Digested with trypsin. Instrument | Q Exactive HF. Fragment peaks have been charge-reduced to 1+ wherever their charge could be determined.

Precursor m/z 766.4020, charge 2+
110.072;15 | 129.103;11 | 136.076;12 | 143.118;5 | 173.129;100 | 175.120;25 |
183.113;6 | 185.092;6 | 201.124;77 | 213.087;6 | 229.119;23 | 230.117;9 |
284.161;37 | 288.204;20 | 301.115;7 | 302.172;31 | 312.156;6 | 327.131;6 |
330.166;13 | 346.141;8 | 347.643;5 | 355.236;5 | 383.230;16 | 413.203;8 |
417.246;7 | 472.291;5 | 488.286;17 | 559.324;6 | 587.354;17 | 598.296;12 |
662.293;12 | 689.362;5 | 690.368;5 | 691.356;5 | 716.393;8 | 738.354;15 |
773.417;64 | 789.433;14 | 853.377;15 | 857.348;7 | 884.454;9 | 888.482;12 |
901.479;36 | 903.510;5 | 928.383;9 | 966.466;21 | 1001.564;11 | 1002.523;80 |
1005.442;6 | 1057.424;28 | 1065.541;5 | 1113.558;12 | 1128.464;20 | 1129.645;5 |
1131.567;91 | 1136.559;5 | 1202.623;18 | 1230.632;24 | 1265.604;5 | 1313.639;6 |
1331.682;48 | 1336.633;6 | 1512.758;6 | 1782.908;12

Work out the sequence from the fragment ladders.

Precursor neutral mass is 1530.789 Da (m/z 766.4020, charge state 2+).

Beginning at water plus a proton (19.018), read the y ions from the C-terminus:
y1 175.120: +156.102 = R
y2 288.204: +113.084 = L/I
y3 417.246: +129.042 = E
y4 488.286: +71.040 = A
y5 587.354: +99.068 = V
y6 716.393: +129.039 = E
y7 773.417: +57.024 = G
y8 901.479: +128.062 = Q
y9 1002.523: +101.044 = T
y10 1131.567: +129.044 = E
y11 1230.632: +99.065 = V
y12 1331.682: +101.050 = T
What remains between the final y ion and the whole peptide (MH+)? 200.11 = a gap that fits L/I + S, or T + V (order open)

b ions: N-terminus first, starting mass one proton (1.007):
b2 201.124: +200.117 = a gap that fits L/I + S, or T + V (order open)
b3 302.172: +101.048 = T

These singly charged ions give only part of the sequence: [gap 200.117]TVETQGEVAELR. Read L as L or I.

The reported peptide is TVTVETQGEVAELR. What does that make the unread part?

TV weighs 200.116, for the gap of 200.117.
The whole peptide comes to 1530.789 Da, against 1530.789 measured.

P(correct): 99%
Peaks accounted for: y1 = 175.120 | y2 = 288.204 | y3 = 417.246 | y4 = 488.286 | y5 = 587.354 | y6 = 716.393 | y7 = 773.417 | y8 = 901.479 | y9 = 1002.523 | y10 = 1131.567 | y11 = 1230.632 | y12 = 1331.682 | b2 = 201.124 | b3 = 302.172 | y8-NH3 = 884.454 | y10-H2O = 1113.558 | b2-H2O = 183.113 | b3-H2O = 284.161 | b4-H2O = 383.230 | a2 = 173.129 | int. VE = 229.119 | int. TVE-H2O = 312.156 | int. TVE = 330.166